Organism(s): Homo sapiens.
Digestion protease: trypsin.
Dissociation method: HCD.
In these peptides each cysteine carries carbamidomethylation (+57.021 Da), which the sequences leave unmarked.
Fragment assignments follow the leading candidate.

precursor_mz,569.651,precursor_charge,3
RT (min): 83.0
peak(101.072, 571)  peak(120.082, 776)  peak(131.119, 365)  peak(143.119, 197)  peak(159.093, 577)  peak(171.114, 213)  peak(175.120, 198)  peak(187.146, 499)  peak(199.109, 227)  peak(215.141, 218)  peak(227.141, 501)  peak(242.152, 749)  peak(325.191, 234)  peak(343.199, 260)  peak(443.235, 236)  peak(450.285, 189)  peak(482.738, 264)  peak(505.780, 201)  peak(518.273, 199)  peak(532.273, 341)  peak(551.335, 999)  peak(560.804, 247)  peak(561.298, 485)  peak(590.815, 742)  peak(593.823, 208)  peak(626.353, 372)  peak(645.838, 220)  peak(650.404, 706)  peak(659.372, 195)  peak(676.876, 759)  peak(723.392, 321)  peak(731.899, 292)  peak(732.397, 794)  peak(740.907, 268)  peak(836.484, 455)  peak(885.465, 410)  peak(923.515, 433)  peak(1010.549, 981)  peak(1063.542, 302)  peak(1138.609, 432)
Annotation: 551.335 -> y4; 1010.549 -> y8; 732.397 -> y12-NH3++; 120.082 -> imm. F; 676.876 -> y11++; 242.152 -> int LQ; 650.404 -> y5; 159.093 -> imm. W; 101.072 -> imm. Q; 227.141 -> b2; 187.146 -> int TL-CO; 561.298 -> y9-NH3++; 836.484 -> y6; 923.515 -> y7; 1138.609 -> y9; 626.353 -> y10++; 731.899 -> y12-H2O++; 740.907 -> y12++; 343.199 -> int LQT; 560.804 -> y9-H2O++; 325.191 -> int LQT-H2O; 215.141 -> int TL; 505.780 -> y8++; 450.285 -> y3
Potential peptides: {"(+42.01)-ALQTLQSSWVTFRK": "very high"}
Mods: acetylation on the N-terminus
Calculated monoisotopic mass: 1705.9152 Da
Matched intensity: 72%
Cleavages seen: 10 of 13
Protein: Phosphatidate cytidylyltransferase, mitochondrial (TAMM41, Q96BW9)
Organism: Homo sapiens
Precursor neutral mass: 1705.931 Da